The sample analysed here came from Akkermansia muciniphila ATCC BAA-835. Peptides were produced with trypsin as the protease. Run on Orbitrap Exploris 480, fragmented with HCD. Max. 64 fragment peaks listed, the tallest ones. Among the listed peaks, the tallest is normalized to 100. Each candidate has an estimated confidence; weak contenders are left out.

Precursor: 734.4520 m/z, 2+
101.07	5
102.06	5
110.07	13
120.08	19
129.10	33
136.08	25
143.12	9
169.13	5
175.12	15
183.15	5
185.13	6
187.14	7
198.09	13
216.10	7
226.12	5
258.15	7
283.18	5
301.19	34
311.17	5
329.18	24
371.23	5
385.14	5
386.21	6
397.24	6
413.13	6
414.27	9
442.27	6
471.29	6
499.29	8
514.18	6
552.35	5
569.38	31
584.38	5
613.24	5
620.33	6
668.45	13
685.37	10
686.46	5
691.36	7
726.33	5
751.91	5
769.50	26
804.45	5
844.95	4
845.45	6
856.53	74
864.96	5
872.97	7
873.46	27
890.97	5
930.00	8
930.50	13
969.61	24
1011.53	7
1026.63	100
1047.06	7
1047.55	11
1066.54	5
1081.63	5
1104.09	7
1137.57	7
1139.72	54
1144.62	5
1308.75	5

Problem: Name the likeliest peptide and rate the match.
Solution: ASGILGLSTVPAIIR (confident, 99%)

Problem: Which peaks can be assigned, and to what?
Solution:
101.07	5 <?>
102.06	5 <?>
110.07	13 <?>
120.08	19 <?>
129.10	33 <?>
136.08	25 <?>
143.12	9 <?>
169.13	5 <?>
175.12	15 <y1>
183.15	5 <?>
185.13	6 <int(AI)>
187.14	7 <?>
198.09	13 <b3-18>
216.10	7 <b3>
226.12	5 <?>
258.15	7 <int(SGI)>
283.18	5 <?>
301.19	34 <a4>
311.17	5 <b4-18>
329.18	24 <b4>
371.23	5 <int(SGIL)>
385.14	5 <?>
386.21	6 <?>
397.24	6 <?>
413.13	6 <?>
414.27	9 <a5>
442.27	6 <b5>
471.29	6 <a6>
499.29	8 <b6>
514.18	6 <?>
552.35	5 <y5-17>
569.38	31 <y5>
584.38	5 <?>
613.24	5 <?>
620.33	6 <?>
668.45	13 <y6>
685.37	10 <?>
686.46	5 <?>
691.36	7 <?>
726.33	5 <?>
751.91	5 <?>
769.50	26 <y7>
804.45	5 <?>
844.95	4 <?>
845.45	6 <?>
856.53	74 <y8>
864.96	5 <?>
872.97	7 <?>
873.46	27 <?>
890.97	5 <?>
930.00	8 <?>
930.50	13 <?>
969.61	24 <y9>
1011.53	7 <?>
1026.63	100 <y10>
1047.06	7 <?>
1047.55	11 <?>
1066.54	5 <?>
1081.63	5 <?>
1104.09	7 <?>
1137.57	7 <?>
1139.72	54 <y11>
1144.62	5 <?>
1308.75	5 <?>

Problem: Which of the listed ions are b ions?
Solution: b3, b4, b5 and b6.

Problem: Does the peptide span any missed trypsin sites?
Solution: None.

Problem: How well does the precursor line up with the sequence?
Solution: The deviation from the calculated m/z of 734.4483 is +5.0 ppm.